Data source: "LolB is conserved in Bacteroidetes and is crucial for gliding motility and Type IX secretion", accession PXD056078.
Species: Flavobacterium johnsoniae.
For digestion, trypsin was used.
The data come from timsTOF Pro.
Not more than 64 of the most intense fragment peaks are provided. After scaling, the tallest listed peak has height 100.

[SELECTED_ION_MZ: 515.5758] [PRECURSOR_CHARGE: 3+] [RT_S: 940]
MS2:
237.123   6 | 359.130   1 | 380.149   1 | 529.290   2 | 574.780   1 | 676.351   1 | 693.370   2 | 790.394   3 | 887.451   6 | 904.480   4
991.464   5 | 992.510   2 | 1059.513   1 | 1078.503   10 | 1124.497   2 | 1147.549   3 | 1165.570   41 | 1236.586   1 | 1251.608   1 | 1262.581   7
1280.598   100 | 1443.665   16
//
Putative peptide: TYDSSSPNFTNRR - probable
Protein: Vitellogenin II (SAMN05444388_102518, A0A1M5JG88); Neutral mass: 1543.706 Da
What each peak is: [(237.123, "a(2)"), (380.149, "b(3)"), (529.290, "y(4)-NH3"), (574.780, "y(10)-NH3++"), (676.351, "y(5)-NH3"), (693.370, "y(5)"), (790.394, "y(6)-NH3"), (887.451, "y(7)-NH3"), (904.480, "y(7)"), (1147.549, "y(10)-H2O"), (1165.570, "y(10)"), (1262.581, "y(11)-H2O"), (1280.598, "y(11)"), (1443.665, "y(12)")]